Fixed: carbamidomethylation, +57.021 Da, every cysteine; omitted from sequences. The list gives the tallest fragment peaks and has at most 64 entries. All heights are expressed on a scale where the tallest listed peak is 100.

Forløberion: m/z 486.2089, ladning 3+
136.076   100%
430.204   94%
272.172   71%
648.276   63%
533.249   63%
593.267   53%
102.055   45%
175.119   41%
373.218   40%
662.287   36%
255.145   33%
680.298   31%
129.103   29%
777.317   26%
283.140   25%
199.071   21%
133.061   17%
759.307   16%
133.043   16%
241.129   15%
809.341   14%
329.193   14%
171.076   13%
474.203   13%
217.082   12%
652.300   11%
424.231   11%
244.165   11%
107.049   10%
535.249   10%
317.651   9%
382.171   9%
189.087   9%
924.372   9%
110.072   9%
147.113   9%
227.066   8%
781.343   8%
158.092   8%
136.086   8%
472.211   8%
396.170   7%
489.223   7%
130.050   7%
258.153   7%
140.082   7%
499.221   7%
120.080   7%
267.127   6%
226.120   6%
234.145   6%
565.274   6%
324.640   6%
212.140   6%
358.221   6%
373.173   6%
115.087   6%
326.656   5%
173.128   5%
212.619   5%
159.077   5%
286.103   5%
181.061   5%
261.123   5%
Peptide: TRGDYSEDCTPR, probability 99%
Elemental formula: C57H89N19O24S
Calculated mass: 1455.6049 Da
Protein's organism: Salmo salar
Measured neutral mass: 1455.605 Da
Peptide ends: one end was not made by the enzyme
Order taken from the database: T1-R2
Fragment ions:
136.076   100% "imm(Y)"
430.204   94% "b4"
272.172   71% "y2"
648.276   63% "y5"
533.249   63% "y4"
593.267   53% "b5"
102.055   45% "imm(E)"
175.119   41% "y1"
373.218   40% "y3"
662.287   36% "b6-H2O"
255.145   33% "y2-NH3"
680.298   31% "b6"
129.103   29% "n/a"
777.317   26% "y6"
283.140   25% "n/a"
199.071   21% "internal SE-H2O"
133.061   17% "n/a"
759.307   16% "y6-H2O"
133.043   16% "imm(C(cam))"
241.129   15% "b2-NH3"
809.341   14% "b7"
329.193   14% "n/a"
171.076   13% "n/a"
474.203   13% "n/a"
217.082   12% "internal SE"
652.300   11% "a6"
424.231   11% "n/a"
244.165   11% "n/a"
107.049   10% "n/a"
535.249   10% "n/a"
317.651   9% "n/a"
382.171   9% "n/a"
189.087   9% "internal SE-CO"
924.372   9% "b8"
110.072   9% "n/a"
147.113   9% "n/a"
227.066   8% "n/a"
781.343   8% "a7"
158.092   8% "b3^2"
136.086   8% "n/a"
472.211   8% "n/a"
396.170   7% "b7-H2O^2"
489.223   7% "n/a"
130.050   7% "n/a"
258.153   7% "b2"
140.082   7% "n/a"
499.221   7% "n/a"
120.080   7% "n/a"
267.127   6% "y4^2"
226.120   6% "n/a"
234.145   6% "n/a"
565.274   6% "a5"
324.640   6% "y5^2"
212.140   6% "n/a"
358.221   6% "n/a"
373.173   6% "n/a"
115.087   6% "n/a"
326.656   5% "n/a"
173.128   5% "n/a"
212.619   5% "n/a"
159.077   5% "n/a"
286.103   5% "n/a"
181.061   5% "n/a"
261.123   5% "n/a"

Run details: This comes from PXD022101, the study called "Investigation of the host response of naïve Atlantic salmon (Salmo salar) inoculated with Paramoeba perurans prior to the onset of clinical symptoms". The sample analysed here came from Salmo salar. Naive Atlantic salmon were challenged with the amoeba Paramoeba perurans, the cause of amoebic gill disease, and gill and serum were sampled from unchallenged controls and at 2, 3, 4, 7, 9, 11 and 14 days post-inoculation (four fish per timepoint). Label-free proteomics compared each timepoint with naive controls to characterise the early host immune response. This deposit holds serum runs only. Digestion: trypsin. The peptide ions were fragmented by HCD; the mass spectrometer was Q Exactive.